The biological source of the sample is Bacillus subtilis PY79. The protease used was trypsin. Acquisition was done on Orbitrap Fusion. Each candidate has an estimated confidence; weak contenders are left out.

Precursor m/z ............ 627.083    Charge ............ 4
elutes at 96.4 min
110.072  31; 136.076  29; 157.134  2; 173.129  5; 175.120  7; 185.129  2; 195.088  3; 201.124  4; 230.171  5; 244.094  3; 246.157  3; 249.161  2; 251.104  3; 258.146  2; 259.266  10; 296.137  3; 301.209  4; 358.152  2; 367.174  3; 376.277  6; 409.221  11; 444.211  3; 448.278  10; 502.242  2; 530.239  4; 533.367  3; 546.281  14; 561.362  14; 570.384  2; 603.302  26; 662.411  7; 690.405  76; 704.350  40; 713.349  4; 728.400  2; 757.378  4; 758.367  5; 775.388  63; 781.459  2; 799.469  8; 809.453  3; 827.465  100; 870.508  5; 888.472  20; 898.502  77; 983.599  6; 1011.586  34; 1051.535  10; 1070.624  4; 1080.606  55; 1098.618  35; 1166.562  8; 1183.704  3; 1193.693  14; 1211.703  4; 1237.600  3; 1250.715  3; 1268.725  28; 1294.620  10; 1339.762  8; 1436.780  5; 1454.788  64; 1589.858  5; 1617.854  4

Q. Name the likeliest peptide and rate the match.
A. {"(tmt)-AFLEHALSLGADYLATGHYAR": "99%"}

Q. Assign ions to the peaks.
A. H immonium = 110.072 | Y immonium = 136.076 | int. AL-CO = 157.134 | int. LS-CO = 173.129 | y1 = 175.120 | int. AL = 185.129 | int. GH = 195.088 | int. LS = 201.124 | whole tag = 230.171 | int. GAD = 244.094 | y2 = 246.157 | int. SLG = 258.146 | int. TGH = 296.137 | b1 = 301.209 | int. GHY = 358.152 | int. ATGH = 367.174 | y3 = 409.221 | b2 = 448.278 | a3 = 533.367 | y4 = 546.281 | b3 = 561.362 | y5 = 603.302 | a4 = 662.411 | b4 = 690.405 | y6 = 704.350 | y7-H2O = 757.378 | y7-NH3 = 758.367 | y7 = 775.388 | a5 = 799.469 | b5-H2O = 809.453 | b5 = 827.465 | a6 = 870.508 | y8 = 888.472 | b6 = 898.502 | b7 = 1011.586 | y9 = 1051.535 | a8 = 1070.624 | b8-H2O = 1080.606 | b8 = 1098.618 | y10 = 1166.562 | a9 = 1183.704 | b9-H2O = 1193.693 | b9 = 1211.703 | y11 = 1237.600 | b10-H2O = 1250.715 | b10 = 1268.725 | y12 = 1294.620 | b11 = 1339.762 | b12-H2O = 1436.780 | b12 = 1454.788 | a13 = 1589.858 | b13 = 1617.854

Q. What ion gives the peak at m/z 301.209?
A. The ion observed at m/z 301.209 is b1. It represents the first residue (A), charge 1+.